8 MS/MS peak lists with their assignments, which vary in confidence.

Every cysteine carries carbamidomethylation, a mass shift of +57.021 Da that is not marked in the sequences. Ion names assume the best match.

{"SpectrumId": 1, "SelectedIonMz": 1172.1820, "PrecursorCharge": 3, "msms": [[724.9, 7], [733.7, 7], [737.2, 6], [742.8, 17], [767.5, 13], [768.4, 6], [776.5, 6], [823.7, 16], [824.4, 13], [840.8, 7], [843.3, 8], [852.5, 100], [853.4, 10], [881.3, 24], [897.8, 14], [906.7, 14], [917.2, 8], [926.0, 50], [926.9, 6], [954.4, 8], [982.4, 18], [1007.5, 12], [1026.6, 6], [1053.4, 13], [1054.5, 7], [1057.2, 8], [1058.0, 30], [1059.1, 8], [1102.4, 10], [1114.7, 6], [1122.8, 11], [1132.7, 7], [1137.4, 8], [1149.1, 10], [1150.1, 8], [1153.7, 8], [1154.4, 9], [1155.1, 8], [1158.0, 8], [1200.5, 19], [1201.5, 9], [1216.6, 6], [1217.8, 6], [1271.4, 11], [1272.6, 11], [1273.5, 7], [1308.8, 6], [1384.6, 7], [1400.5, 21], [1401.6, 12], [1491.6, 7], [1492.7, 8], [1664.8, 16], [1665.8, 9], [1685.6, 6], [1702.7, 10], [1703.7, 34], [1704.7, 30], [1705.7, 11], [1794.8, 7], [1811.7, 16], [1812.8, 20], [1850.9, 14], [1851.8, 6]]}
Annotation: no assignments
Proposed sequence: unknown

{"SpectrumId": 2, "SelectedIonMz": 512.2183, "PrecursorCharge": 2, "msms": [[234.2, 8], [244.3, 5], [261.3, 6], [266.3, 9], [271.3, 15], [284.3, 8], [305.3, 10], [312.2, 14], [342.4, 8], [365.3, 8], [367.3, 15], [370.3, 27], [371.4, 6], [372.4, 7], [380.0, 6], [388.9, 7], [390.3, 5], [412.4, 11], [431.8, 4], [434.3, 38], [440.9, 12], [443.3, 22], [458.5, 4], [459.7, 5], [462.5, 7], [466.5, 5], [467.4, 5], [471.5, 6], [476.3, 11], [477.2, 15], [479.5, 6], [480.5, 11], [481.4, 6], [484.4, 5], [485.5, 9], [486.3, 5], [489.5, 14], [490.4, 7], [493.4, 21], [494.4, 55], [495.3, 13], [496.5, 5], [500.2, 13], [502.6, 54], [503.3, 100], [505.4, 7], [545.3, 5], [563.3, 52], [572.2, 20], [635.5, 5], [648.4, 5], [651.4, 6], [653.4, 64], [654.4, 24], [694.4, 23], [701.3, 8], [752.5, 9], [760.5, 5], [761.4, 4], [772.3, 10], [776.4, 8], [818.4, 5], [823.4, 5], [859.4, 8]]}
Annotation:
234.2 → y2
305.3 → y3
434.3 → y4
563.3 → y5
694.4 → y6
823.4 → y7
412.4 → y7^2+
545.3 → y5-18
312.2 → b3-18
443.3 → b4-18
572.2 → b5-18
701.3 → b6-18
772.3 → b7-18
859.4 → b8-18
503.3 → precursor-18^2+
Proposed sequence: EAEMEEASK 0.98
Mods: none
Explained intensity: 37%
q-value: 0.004

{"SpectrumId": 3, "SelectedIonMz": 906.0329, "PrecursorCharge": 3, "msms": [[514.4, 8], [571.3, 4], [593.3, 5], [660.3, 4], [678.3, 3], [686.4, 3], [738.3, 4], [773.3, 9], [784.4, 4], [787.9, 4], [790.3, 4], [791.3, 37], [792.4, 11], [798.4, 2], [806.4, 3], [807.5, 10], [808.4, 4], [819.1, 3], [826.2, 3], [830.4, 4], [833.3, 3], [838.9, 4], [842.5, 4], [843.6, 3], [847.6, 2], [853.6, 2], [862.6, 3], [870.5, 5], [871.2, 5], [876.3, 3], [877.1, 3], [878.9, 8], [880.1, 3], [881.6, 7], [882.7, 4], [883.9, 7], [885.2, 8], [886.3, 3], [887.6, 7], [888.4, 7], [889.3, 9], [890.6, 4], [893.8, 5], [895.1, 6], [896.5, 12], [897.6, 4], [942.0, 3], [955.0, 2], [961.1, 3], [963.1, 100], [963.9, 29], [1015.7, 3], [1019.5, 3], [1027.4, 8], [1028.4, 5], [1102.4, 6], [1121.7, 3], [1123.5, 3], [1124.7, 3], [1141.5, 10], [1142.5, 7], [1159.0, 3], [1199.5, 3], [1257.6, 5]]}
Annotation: no assignments
Proposed sequence: unassigned

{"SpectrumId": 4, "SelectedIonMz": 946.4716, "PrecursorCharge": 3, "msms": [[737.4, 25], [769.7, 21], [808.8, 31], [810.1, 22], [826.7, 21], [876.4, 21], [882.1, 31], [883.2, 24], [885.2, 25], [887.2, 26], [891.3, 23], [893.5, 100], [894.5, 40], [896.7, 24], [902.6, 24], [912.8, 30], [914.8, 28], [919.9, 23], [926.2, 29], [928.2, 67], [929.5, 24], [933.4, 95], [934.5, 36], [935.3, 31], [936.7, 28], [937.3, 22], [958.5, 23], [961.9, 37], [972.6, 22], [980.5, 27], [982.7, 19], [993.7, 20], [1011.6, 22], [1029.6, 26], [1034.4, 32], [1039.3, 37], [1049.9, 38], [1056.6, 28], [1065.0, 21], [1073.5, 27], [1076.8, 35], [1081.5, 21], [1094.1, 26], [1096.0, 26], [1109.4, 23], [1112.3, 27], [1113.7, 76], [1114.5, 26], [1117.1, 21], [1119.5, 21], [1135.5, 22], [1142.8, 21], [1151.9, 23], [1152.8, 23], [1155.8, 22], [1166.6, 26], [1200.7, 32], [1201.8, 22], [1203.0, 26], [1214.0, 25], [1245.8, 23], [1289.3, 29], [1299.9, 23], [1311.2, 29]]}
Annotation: no assignments
Proposed sequence: unknown

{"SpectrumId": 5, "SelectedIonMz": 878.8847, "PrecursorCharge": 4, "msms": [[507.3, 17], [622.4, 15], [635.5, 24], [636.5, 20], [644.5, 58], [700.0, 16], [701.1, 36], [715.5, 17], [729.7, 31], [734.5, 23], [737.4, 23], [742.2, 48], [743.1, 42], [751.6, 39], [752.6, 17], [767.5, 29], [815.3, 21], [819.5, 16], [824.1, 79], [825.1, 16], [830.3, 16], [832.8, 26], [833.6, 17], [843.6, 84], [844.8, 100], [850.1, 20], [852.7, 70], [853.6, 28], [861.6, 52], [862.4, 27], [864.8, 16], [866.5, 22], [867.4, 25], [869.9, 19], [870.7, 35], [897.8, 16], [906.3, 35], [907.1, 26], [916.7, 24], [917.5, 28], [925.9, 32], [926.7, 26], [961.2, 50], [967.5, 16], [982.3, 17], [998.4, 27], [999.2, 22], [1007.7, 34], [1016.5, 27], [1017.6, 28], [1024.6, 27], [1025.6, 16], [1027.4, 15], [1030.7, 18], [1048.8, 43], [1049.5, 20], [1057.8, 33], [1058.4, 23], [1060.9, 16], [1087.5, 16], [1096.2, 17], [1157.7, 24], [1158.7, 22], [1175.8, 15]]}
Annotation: no assignments
Proposed sequence: unknown

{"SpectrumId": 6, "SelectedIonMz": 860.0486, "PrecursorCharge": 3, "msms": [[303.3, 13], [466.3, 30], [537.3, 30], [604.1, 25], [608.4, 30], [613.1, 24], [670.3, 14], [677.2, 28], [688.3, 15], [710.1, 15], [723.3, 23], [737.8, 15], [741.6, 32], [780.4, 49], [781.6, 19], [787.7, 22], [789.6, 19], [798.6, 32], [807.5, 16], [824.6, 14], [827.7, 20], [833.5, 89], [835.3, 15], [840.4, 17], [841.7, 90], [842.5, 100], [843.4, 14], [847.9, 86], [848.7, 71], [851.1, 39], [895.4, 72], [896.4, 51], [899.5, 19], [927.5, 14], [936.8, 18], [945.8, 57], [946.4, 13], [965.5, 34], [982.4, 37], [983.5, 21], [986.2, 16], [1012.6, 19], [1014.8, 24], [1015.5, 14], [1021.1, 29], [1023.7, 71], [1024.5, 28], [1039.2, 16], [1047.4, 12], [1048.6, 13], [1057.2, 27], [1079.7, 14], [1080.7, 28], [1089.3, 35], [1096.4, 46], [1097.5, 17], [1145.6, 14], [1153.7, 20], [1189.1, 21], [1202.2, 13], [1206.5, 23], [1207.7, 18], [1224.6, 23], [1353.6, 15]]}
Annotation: no assignments
Proposed sequence: none found

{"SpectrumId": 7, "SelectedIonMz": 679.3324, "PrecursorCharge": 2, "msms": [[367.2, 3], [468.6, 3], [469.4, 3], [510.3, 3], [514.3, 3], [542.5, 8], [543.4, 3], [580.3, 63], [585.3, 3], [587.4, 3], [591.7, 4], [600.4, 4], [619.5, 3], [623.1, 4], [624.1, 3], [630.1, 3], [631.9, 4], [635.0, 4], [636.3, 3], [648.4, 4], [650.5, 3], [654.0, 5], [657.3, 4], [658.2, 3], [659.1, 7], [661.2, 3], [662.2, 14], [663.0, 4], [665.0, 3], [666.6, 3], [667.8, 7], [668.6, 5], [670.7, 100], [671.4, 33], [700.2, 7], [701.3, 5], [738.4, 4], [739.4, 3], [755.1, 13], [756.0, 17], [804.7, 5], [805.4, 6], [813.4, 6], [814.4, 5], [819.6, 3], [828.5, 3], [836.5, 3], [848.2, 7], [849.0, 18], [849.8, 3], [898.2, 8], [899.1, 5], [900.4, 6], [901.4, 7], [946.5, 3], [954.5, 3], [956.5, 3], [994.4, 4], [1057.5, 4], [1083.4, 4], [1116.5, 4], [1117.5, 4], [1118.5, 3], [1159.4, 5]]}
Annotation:
367.2 → y3
514.3 → y4
585.3 → y5
700.2 → y6
813.4 → y7
900.4 → y8
1116.5 → y10
755.1 → b7-18
670.7 → precursor-18^2+
Proposed sequence: QLSESLDAFGYK 0.70

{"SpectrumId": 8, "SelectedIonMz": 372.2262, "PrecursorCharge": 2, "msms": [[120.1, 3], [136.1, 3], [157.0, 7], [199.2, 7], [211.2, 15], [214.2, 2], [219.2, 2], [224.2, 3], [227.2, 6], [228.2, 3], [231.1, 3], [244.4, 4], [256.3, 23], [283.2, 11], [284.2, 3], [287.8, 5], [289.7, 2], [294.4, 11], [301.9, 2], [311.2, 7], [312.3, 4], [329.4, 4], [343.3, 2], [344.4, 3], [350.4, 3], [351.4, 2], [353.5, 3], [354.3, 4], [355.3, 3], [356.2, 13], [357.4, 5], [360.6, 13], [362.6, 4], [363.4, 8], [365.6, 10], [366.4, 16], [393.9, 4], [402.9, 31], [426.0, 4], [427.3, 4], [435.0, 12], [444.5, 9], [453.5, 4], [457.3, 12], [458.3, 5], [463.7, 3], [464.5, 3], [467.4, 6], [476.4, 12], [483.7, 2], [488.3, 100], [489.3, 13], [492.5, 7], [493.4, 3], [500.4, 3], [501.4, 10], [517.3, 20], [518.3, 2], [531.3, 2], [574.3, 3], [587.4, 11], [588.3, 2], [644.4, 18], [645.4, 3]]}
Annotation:
488.3 → y4
587.4 → y5
294.4 → y5^2+
644.4 → y6
256.3 → b3
500.4 → b5
363.4 → precursor-18^2+
120.1 → immonium F
489.3 → y4 M+1
588.3 → y5 M+1
645.4 → y6 M+1
Proposed sequence: VGVPFPK 0.65

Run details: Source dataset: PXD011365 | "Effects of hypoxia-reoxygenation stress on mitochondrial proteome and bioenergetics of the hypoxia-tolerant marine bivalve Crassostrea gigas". The biological source of the sample is Magallana gigas. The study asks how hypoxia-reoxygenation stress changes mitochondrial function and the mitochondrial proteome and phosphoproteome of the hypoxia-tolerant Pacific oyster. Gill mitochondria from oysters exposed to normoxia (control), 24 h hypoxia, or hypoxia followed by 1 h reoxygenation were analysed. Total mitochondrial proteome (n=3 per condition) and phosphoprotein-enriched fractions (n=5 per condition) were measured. The protein sample was treated with trypsin for digestion. Expect fragment mass errors of up to 0.5 m/z.